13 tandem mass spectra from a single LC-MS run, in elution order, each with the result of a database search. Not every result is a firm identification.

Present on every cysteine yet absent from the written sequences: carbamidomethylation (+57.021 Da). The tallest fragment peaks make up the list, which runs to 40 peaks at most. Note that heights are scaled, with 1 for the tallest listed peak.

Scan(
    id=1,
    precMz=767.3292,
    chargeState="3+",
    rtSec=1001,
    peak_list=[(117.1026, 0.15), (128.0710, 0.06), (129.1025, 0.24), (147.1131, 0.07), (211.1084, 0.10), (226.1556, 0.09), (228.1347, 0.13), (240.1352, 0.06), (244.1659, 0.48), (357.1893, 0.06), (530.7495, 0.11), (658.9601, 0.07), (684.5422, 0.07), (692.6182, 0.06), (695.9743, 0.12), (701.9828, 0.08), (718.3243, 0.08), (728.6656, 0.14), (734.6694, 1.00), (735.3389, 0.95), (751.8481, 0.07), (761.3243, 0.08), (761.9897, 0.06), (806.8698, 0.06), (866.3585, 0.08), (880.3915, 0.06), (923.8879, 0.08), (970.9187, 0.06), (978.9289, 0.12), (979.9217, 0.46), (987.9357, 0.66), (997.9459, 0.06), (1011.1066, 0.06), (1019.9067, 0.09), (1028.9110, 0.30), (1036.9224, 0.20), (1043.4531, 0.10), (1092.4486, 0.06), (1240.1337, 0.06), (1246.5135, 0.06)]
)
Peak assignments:
y1 +K	147.11
y2 +P	244.17
y9 2+	530.75
y17 2+	1036.92
b2 +VQ	228.13
b17 2+	1028.91
y1-H2O	129.10
y2-H2O	226.16
y15-H3PO4 2+	880.39
y17-H3PO4 2+	987.94
y18-NH3 2+	1092.45
b2-NH3	211.11
b17-H3PO4 2+	979.92
b17-H2O 2+	1019.91
prec-H3PO4 3+	734.67
prec-H2O 3+	761.32
Candidates:
#1 VQSQEETRS(+79.97)DEEDRASEPK	possible, 45%
#2 VQSQEET(+79.97)RSDEEDRASEPK	unlikely, 30%
#3 VQSQEETRSDEEDRAS(+79.97)EPK	unlikely, 5%
#4 VQS(+79.97)QEETRSDEEDRASEPK	unlikely, 5%
Source protein: Zinc finger CCCH domain-containing protein 18 (Zc3h18, Q0P678) | Species: Mus musculus | Precursor neutral mass: 2298.966 Da

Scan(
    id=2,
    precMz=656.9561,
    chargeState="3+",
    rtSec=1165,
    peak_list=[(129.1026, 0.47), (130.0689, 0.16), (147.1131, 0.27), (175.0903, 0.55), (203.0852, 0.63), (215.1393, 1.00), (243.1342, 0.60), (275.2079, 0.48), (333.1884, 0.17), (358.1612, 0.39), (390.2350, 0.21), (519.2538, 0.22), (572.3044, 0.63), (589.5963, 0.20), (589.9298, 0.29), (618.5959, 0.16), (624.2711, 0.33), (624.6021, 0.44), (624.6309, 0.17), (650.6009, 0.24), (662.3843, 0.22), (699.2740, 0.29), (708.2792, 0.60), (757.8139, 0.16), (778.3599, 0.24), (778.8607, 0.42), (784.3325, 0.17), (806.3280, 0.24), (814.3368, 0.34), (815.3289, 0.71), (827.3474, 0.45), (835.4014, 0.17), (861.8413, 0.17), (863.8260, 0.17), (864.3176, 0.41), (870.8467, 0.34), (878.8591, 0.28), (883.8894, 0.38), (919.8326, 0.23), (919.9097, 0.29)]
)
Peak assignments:
y1 +K	147.11
y6	572.30
y16 2+	827.35
y17 2+ +L	883.89
y17 3+	589.60
b2 +MA	203.09
b13 2+	699.27
y1-H2O	129.10
y16-H3PO4 2+	778.36
a2	175.09
y17 3+ M+1	589.93
y16-H3PO4 2+ M+1	778.86
Candidates:
#1 MALSSSHSSEGRS(+79.97)PPSSGK	unlikely, 20%
#2 MALSS(+79.97)SHSSEGRSPPSSGK	unlikely, 10%
#3 MALSSS(+79.97)HSSEGRSPPSSGK	unlikely, 10%
#4 MALSSSHS(+79.97)SEGRSPPSSGK	unlikely, 10%
Precursor neutral mass: 1967.846 Da

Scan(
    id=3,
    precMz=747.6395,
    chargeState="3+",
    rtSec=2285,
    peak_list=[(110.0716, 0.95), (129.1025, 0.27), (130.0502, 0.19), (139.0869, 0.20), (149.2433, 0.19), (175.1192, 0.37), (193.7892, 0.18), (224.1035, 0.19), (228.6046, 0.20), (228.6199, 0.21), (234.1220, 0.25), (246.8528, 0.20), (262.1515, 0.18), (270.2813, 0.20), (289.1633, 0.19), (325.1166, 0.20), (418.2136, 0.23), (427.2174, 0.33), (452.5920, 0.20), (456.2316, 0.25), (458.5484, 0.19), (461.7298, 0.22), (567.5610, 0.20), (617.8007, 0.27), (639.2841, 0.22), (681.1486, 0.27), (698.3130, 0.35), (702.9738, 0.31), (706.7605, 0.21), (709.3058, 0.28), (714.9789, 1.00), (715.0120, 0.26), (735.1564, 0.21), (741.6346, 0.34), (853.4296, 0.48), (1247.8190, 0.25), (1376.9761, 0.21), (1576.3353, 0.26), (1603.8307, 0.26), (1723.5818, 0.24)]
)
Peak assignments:
y1 +R	175.12
y2 +S	262.15
y4 +HG	456.23
y4 2+	228.62
y8	853.43
y8 2+	427.22
y8-H2O 2+	418.21
y9-H3PO4 2+	461.73
y12-H3PO4 2+	617.80
prec-H3PO4 3+	714.98
prec-H2O 3+	741.63
imm(H)	110.07
Candidates:
#1 DSLSTHTS(+79.97)PSQS(+79.97)PNSVHGSR	unlikely, 30%
#2 DSLS(+79.97)THTSPSQS(+79.97)PNSVHGSR	unlikely, 25%
#3 DS(+79.97)LSTHTSPSQS(+79.97)PNSVHGSR	unlikely, 15%
#4 DSLST(+79.97)HTSPSQS(+79.97)PNSVHGSR	unlikely, 10%
Precursor neutral mass: 2239.897 Da

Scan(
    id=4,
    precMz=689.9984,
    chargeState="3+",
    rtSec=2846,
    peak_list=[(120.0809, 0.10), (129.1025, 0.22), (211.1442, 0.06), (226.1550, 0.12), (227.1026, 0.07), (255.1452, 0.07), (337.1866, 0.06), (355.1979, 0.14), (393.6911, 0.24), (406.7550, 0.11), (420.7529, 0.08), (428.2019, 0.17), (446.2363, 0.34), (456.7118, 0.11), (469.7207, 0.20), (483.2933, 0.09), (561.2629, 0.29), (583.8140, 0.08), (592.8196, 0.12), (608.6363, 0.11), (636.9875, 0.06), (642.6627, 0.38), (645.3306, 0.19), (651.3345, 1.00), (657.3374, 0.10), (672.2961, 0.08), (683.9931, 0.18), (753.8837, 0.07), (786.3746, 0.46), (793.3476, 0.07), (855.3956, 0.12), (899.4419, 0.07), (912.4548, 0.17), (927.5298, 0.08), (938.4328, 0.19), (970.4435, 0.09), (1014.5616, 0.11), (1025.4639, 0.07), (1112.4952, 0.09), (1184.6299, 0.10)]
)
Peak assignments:
y4	446.24
y5 +D	561.26
y7 +PQ	786.37
y7 2+	393.69
y14 2+	793.35
y17 2+ +PEK	970.44
b2 +KP	226.16
b3 +E	355.20
b4 +K	483.29
b7 2+ +PLF	420.75
b8 +S	927.53
b9 +S	1014.56
b15 2+	855.40
y2-NH3	255.15
y6-NH3	672.30
y8-H3PO4 2+	428.20
b3-H2O	337.19
b11-H3PO4	1184.63
b11-H3PO4 2+	592.82
b17-H2O 2+	938.43
prec-H3PO4 3+	657.34
prec-H2O 3+	683.99
int. PL	211.14
int. PE	227.10
imm(F)	120.08
Candidates:
#1 KPEKPLFSSTS(+79.97)PQDSSPR	probable, 95%
Elemental formula: C86H139N24O33P | Backbone bonds with an ion: 11 of 17 | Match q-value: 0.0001 | Precursor neutral mass: 2066.973 Da

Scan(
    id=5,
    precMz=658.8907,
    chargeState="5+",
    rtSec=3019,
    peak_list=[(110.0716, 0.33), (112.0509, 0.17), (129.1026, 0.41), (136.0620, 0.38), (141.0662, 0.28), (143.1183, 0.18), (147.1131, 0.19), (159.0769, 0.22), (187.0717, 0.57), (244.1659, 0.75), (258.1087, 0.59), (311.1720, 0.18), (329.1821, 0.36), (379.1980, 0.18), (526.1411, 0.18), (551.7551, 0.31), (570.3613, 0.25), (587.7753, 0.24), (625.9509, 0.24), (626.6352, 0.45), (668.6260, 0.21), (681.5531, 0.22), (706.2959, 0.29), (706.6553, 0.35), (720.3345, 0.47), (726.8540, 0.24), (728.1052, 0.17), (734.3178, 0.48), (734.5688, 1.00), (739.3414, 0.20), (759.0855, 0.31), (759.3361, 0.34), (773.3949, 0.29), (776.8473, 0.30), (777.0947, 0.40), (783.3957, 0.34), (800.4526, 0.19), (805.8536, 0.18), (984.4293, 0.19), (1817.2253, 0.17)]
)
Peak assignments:
y1 +K	147.11
y2 +P	244.17
y6	720.33
b2 +AD	187.07
b3 +A	258.11
y1-H2O	129.10
a2	159.08
imm(H)	110.07
Candidates:
#1 ADAVLGEAHHHSDHHTGQTHGPPT(+79.97)PPTT(+79.97)PK	unlikely, 25%
#2 ADAVLGEAHHHSDHHTGQT(+79.97)HGPPTPPTT(+79.97)PK	unlikely, 10%
#3 ADAVLGEAHHHSDHHTGQTHGPPT(+79.97)PPT(+79.97)TPK	unlikely, 5%
#4 ADAVLGEAHHHS(+79.97)DHHTGQTHGPPTPPTT(+79.97)PK	unlikely, 5%
Precursor neutral mass: 3289.417 Da

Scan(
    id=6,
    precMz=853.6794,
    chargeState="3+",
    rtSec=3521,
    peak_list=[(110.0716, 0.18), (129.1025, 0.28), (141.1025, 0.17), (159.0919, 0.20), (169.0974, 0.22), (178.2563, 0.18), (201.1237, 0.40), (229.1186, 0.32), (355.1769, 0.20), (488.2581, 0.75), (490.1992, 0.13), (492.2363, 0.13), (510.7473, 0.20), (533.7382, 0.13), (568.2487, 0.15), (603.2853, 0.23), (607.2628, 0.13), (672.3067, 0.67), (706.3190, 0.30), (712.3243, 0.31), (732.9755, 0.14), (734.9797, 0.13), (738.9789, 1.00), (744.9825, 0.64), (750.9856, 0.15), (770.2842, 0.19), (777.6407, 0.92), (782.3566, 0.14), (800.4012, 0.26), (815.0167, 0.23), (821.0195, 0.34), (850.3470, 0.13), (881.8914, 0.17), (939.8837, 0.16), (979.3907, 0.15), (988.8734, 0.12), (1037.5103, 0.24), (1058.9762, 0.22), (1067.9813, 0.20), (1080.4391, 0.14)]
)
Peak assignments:
y6	488.26
y7 +D	603.29
y8 +S(+79.97)	770.28
y18 2+	988.87
y21 3+ +PAW	777.64
b2 +VE	229.12
y8-H3PO4	672.31
y9-H3PO4	800.40
y11-H3PO4 2+	533.74
y18-H3PO4 2+	939.88
a2	201.12
prec-H3PO4 3+	821.02
int. PAW	355.18
int. PAWH	492.24
int. PAWHD	607.26
imm(H)	110.07
imm(W)	159.09
Candidates:
#1 VEPAWHDQDETSS(+79.97)VKS(+79.97)DGAGGAR	likely, 65%
#2 VEPAWHDQDETS(+79.97)SVKS(+79.97)DGAGGAR	unlikely, 15%
#3 VEPAWHDQDET(+79.97)SSVKS(+79.97)DGAGGAR	unlikely, 10%
Source protein: La-related protein 1 (Larp1, Q6ZQ58) | Species: Mus musculus | Precursor neutral mass: 2558.016 Da

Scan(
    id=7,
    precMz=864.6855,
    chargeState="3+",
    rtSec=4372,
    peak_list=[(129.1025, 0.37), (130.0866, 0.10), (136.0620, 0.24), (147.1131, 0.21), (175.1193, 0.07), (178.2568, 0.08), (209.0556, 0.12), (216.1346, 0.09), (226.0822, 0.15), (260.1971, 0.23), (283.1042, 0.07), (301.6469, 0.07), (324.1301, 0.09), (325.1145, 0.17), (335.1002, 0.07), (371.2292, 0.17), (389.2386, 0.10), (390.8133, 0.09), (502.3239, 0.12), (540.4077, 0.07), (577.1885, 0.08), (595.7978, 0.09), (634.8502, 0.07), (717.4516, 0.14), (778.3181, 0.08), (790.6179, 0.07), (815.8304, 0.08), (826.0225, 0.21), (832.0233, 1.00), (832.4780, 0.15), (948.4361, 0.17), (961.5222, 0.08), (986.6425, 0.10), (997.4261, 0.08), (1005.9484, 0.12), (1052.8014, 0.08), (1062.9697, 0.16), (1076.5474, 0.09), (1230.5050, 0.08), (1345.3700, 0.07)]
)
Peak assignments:
y1 +K	147.11
y2 +L	260.20
y3 +E	389.24
y4 +I	502.32
y6 +SK	717.45
y7 +D	832.48
y8 +E	961.52
y9 +D	1076.55
y10 2+ +N	595.80
y16 2+	997.43
b2 +(-17.03)-QN	226.08
b3 +G	283.10
y1-H2O	129.10
y1-NH3	130.09
y3-H2O	371.23
y16-H3PO4 2+	948.44
y17-H3PO4 2+	1005.95
y18-H3PO4 2+	1062.97
b2-NH3	209.06
prec-H3PO4 3+	832.02
int. SK	216.13
Candidates:
#1 (-17.03)-QNGSNDSDRYS(+79.97)DNDEDSKIELK	possible, 55%
#2 (-17.03)-QNGSNDS(+79.97)DRYSDNDEDSKIELK	possible, 45%
Source protein: Lamina-associated polypeptide 2, isoforms beta/delta/epsilon/gamma (Tmpo, Q61029) | Species: Mus musculus | Precursor neutral mass: 2591.035 Da

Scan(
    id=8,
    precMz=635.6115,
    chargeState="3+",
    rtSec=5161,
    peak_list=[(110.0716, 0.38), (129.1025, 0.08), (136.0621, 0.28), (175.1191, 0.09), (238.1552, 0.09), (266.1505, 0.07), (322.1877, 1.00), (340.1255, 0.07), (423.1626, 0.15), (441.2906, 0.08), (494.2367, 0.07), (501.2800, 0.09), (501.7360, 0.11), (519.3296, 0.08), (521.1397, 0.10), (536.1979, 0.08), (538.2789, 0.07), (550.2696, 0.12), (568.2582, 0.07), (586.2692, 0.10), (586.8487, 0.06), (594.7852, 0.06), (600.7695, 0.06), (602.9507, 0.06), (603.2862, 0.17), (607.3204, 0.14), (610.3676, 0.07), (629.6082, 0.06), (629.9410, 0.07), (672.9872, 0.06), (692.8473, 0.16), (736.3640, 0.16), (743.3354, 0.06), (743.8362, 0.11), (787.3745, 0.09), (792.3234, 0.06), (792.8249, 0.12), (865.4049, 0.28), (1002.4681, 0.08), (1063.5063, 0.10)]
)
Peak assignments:
y1 +R	175.12
y2 +F	322.19
y4 +GD	494.24
y5 +I	607.32
y6 +E	736.36
y7 +E	865.40
y8 +H	1002.47
y8 2+	501.74
y10 2+ +SV	594.79
y12 2+ +PV	692.85
y14 3+ +HT(+79.97)	568.26
b3 +DSH	340.13
b4 +T(+79.97)	521.14
b14 2+	792.32
y10-NH3 2+	586.27
b4-H3PO4	423.16
b11-H3PO4 2+	600.77
b14-H3PO4 2+	743.34
prec-H3PO4 3+	602.95
prec-H2O 3+	629.61
prec-NH3 3+	629.94
imm(H)	110.07
Candidates:
#1 DSHT(+79.97)PVSVHEEIGDFR	probable, 90%
#2 DS(+79.97)HTPVSVHEEIGDFR	unlikely, 5%
Elemental formula: C78H118N23O31P | Backbone bonds with an ion: 11 of 15 | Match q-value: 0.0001 | Source protein: Bromodomain PHD finger transcription factor (Bptf, A2A654) | Species: Mus musculus | Precursor neutral mass: 1903.813 Da

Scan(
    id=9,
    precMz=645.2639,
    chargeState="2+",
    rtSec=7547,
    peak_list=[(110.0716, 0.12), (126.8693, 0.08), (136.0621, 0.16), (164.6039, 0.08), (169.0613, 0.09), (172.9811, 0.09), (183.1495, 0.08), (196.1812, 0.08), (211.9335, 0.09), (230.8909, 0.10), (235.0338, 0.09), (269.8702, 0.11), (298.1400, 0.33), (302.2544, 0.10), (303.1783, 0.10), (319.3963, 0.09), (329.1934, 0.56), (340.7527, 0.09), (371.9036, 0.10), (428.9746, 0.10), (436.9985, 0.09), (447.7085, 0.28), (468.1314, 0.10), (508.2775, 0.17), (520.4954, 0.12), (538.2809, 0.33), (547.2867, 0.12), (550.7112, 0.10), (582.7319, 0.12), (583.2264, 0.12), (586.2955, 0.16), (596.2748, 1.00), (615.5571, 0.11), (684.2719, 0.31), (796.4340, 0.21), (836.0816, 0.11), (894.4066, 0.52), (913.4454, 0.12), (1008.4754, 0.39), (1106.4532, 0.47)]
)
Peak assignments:
y3 +PGR	329.19
y5 +SS(+79.97)	583.23
y6 +T	684.27
y8 +PL	894.41
y8 2+	447.71
y6-H3PO4	586.30
y8-H3PO4	796.43
b3-H3PO4	298.14
b5-H3PO4	508.28
prec-H3PO4 2+	596.27
Candidates:
#1 IS(+79.97)DPLTSS(+79.97)PGR	likely, 80%
#2 IS(+79.97)DPLTS(+79.97)SPGR	unlikely, 10%
Source protein: DNA replication licensing factor MCM2 (Mcm2, P97310) | Species: Mus musculus | Precursor neutral mass: 1288.513 Da

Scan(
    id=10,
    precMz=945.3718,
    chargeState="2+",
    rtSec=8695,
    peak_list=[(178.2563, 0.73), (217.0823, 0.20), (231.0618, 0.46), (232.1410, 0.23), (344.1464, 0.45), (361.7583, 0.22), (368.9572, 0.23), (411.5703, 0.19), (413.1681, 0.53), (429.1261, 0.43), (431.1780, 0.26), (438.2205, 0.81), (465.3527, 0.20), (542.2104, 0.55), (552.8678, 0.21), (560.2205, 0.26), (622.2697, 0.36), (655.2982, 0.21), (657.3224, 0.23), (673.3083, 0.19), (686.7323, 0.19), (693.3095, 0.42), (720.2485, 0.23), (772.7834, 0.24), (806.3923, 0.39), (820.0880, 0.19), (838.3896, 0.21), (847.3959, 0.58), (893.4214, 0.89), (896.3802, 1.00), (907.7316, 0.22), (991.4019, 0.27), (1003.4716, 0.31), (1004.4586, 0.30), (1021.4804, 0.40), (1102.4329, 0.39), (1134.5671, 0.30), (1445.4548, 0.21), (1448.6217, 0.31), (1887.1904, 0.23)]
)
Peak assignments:
y2 +GR	232.14
b2 +DD	231.06
b3 +I	344.15
b4 +S	431.18
b5 +E	560.22
b6 +I	673.31
y4-H3PO4	438.22
y6-H3PO4	720.25
y9-H3PO4	991.40
y13-H3PO4	1448.62
b4-H2O	413.17
b5-H2O	542.21
b6-H2O	655.30
prec-H3PO4 2+	896.38
int. SE	217.08
Candidates:
#1 DDISEIQSLAS(+79.97)DHS(+79.97)GR	probable, 85%
#2 DDISEIQS(+79.97)LASDHS(+79.97)GR	unlikely, 15%
Elemental formula: C69H114N22O36P2 | Backbone bonds with an ion: 6 of 15 | Source protein: Tight junction protein 1 (Tjp1, P39447) | Species: Mus musculus | Precursor neutral mass: 1888.729 Da

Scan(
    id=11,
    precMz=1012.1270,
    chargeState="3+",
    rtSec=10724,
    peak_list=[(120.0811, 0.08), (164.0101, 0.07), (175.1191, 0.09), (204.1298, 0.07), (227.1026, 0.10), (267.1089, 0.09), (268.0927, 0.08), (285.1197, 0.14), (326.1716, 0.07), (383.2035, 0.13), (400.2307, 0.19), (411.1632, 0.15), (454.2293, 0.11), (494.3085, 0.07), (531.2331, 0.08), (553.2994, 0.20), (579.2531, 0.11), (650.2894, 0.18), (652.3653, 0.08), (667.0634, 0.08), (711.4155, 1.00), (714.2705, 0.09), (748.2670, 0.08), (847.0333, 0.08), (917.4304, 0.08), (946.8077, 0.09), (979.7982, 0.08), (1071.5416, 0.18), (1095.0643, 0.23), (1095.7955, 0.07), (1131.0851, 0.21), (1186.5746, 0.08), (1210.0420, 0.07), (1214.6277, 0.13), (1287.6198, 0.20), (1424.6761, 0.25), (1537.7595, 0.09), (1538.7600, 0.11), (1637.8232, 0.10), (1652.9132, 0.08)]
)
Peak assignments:
y1 +R	175.12
y3 +PQ	400.23
y6 +PTL	711.42
y10	1071.54
y11 +D	1186.57
y12 +T	1287.62
y13 +H	1424.68
y14 +I	1537.76
y20 2+	1095.06
y23 2+ +PAA	1214.63
y3-NH3	383.20
b3-H3PO4	285.12
b8-H3PO4	748.27
int. PVE	326.17
int. PVEQ	454.23
int. PVEQV	553.30
int. PVEQVV	652.37
y14 M+1	1538.76
Candidates:
#1 S(+79.97)QSGS(+79.97)PAAPVEQVVIHTDTSGDPTLPQR	possible, 60%
#2 SQS(+79.97)GS(+79.97)PAAPVEQVVIHTDTSGDPTLPQR	unlikely, 25%
Source protein: Mediator of DNA damage checkpoint protein 1 (Mdc1, Q5PSV9) | Species: Mus musculus | Precursor neutral mass: 3033.359 Da

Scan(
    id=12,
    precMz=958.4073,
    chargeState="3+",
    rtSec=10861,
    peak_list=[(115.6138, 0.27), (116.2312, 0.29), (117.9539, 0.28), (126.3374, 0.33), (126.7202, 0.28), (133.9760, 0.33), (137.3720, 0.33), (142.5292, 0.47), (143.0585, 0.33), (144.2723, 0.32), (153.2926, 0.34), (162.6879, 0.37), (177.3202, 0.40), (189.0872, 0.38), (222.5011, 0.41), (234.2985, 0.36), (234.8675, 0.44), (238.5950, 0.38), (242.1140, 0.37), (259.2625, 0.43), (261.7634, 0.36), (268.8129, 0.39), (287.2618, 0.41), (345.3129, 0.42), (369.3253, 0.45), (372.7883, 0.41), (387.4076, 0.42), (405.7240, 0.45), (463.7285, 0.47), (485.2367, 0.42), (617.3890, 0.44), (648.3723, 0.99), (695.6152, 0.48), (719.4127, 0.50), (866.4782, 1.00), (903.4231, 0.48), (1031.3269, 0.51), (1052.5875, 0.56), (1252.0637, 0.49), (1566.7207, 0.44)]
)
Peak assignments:
y6	648.37
y7 +A	719.41
y8 +F	866.48
y10 +SV	1052.59
Candidates:
#1 S(+79.97)EDDSAKFDSNEEDTASVFAPSFGLK	possible, 40%
#2 SEDDS(+79.97)AKFDSNEEDTASVFAPSFGLK	unlikely, 10%
#3 SEDDSAKFDS(+79.97)NEEDTASVFAPSFGLK	unlikely, 5%
Precursor neutral mass: 2872.200 Da

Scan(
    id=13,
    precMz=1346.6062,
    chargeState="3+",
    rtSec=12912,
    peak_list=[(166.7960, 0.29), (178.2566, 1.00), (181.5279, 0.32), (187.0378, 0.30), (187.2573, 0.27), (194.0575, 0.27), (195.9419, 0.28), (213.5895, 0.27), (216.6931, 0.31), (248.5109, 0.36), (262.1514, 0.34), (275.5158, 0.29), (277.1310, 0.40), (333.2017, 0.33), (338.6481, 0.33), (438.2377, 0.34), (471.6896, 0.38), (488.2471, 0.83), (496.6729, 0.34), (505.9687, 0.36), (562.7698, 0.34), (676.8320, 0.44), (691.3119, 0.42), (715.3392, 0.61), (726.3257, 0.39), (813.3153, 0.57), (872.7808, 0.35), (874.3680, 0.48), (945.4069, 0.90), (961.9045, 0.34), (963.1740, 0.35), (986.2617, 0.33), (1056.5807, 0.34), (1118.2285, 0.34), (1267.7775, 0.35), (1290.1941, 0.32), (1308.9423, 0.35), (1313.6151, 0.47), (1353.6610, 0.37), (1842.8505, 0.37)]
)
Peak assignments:
y2 +SR	262.15
y4 +PE	488.25
y7 +SAS(+79.97)	813.32
b9	874.37
b10 +A	945.41
b14	1313.62
y7-H3PO4	715.34
y13-H3PO4 2+	676.83
Candidates:
#1 HSSFADTGAAPSALS(+79.97)PESPVLATSPEPWGPSLSAS(+79.97)PESR	possible, 40%
#2 HSSFADTGAAPSALSPES(+79.97)PVLATSPEPWGPSLSAS(+79.97)PESR	unlikely, 10%
Precursor neutral mass: 4036.797 Da

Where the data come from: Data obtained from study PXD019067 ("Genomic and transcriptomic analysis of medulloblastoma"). Taxonomy: Mus musculus. Sample conditions: material: cerebellar neural progenitor cells (primary culture); extract: phosphopeptides. The digestion used trypsin. The instrument was LTQ Orbitrap Elite.